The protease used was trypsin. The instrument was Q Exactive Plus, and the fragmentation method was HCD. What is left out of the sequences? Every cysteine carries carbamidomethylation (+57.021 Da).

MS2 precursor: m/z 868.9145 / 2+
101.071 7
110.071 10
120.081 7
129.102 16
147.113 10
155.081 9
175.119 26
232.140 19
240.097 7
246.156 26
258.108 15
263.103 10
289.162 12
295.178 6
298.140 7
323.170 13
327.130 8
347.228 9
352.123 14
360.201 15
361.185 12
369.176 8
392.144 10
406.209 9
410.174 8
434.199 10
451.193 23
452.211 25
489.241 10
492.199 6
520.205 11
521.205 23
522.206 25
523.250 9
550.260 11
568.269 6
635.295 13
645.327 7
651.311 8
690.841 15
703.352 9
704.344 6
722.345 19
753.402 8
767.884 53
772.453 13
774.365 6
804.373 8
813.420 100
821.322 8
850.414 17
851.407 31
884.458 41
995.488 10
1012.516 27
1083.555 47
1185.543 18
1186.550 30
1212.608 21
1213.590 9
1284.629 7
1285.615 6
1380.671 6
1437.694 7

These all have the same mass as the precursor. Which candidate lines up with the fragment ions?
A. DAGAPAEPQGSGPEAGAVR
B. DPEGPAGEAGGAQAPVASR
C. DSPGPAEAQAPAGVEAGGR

Candidate C.

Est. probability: 99%
Matched peaks: y1 at 175.12, y2 at 232.14, y3 at 289.16, y4 at 360.20, y5 at 489.24, y7 at 645.33, y9 at 813.42, y10 at 884.46, y11 at 1012.52, y12 at 1083.56, y15^2+ at 690.84, y16 at 1437.69, y17^2+ at 767.88, y11-NH3 at 995.49, internal-PG at 155.08, internal-EAG-H2O at 240.10, internal-EAG at 258.11, internal-PAE at 298.14, internal-PGPA at 323.17, internal-PAEA at 369.18, internal-PGPAE at 452.21, internal-PGPAEA at 523.25, internal-PAEAQA at 568.27, imm(Q) at 101.07